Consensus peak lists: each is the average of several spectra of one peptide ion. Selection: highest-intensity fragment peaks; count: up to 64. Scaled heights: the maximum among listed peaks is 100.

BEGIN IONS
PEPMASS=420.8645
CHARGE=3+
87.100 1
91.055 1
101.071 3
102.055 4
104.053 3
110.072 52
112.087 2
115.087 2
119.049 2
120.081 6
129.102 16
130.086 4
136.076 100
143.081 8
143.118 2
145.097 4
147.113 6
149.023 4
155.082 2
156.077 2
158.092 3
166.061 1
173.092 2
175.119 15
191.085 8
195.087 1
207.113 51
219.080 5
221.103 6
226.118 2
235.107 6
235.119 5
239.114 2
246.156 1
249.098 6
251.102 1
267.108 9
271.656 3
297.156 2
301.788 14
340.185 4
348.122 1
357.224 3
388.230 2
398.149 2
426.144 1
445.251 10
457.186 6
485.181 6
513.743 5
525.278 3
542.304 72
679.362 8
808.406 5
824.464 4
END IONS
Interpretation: AYSMEHPGAAAR
Estimated confidence: very strong
Next best: n/a
Mods: none
Theoretical neutral mass: 1259.5717 Da
Bonds covered: 8 of 11
Peak labels: 102.055 [immonium E]; 104.053 [immonium M]; 110.072 [immonium H]; 112.087 [immonium R-NH3]; 115.087 [int(AA-CO)]; 136.076 [immonium Y]; 143.081 [int(AA)]; 155.082 [int(PG)]; 158.092 [y1-NH3]; 175.119 [y1]; 191.085 [int(SM-CO)]; 207.113 [a2]; 219.080 [int(SM)]; 226.118 [int(PGA)]; 235.107 [b2]; 235.119 [int(HP)]; 239.114 [int(EH-CO)]; 246.156 [y2]; 249.098 [int(EH-H2O)]; 251.102 [int(YS)]; 267.108 [int(EH)]; 271.656 [y6++]; 297.156 [int(PGAA)]; 340.185 [y7++]; 348.122 [int(SME)]; 388.230 [y4]; 398.149 [int(MEH)]; 445.251 [y5]; 485.181 [int(SMEH)]; 513.743 [y10++]; 525.278 [y6-NH3]; 542.304 [y6]; 679.362 [y7]; 808.406 [y8]

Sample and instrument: The sample is from Escherichia coli. Fragmentation by HCD.